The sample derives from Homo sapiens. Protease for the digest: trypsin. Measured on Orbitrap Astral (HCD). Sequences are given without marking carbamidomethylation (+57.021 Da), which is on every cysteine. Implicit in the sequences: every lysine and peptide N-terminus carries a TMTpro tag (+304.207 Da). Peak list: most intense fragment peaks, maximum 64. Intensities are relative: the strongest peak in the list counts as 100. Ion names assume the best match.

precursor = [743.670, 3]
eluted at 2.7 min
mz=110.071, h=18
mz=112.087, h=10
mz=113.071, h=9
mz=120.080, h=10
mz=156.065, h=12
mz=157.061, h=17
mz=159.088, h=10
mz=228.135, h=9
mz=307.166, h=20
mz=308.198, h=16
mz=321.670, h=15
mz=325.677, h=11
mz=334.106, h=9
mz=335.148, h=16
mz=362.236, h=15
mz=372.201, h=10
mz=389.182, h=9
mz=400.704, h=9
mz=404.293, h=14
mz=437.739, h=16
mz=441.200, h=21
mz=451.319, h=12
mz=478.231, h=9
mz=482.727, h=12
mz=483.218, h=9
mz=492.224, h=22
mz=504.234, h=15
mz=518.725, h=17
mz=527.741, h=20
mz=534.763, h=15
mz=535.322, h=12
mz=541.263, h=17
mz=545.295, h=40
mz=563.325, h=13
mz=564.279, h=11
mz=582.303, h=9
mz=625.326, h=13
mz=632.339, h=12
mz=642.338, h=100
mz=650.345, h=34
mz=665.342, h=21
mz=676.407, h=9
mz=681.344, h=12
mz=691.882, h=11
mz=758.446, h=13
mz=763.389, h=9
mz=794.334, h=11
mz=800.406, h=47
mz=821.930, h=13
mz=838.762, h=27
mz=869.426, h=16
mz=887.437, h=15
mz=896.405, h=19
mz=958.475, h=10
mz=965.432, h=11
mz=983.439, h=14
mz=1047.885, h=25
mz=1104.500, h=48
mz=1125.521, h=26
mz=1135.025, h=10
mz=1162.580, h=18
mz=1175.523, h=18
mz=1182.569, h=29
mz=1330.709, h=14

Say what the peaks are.
335.148 = y2 +CR, 545.295 = y4 +PI, 642.338 = y5 +P, 321.670 = y5(2+), 372.201 = y6(2+) +T, 800.406 = y7 +G, 400.704 = y7(2+), 887.437 = y8 +S, 1104.500 = y10 +GC, 1175.523 = y11 +A, 362.236 = b1 +G, 650.345 = b4 +NSS, 896.405 = b6 +MD, 983.439 = b7 +S, 1125.521 = b9 +AA, 869.426 = y8-H2O, 632.339 = b4-H2O, 965.432 = b7-H2O, 535.322 = a3, 308.198 = internal PPI, 334.106 = internal SMD, 112.087 = imm. R-NH3

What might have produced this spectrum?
{"GNSSMDSAAGCSGTPPICR": "very strong, 99%"}

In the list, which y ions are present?
y2, y4, y5, y6, y7, y8, y10 and y11.

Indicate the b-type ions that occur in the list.
b1, b4, b6, b7 and b9.

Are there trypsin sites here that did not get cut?
The peptide contains none.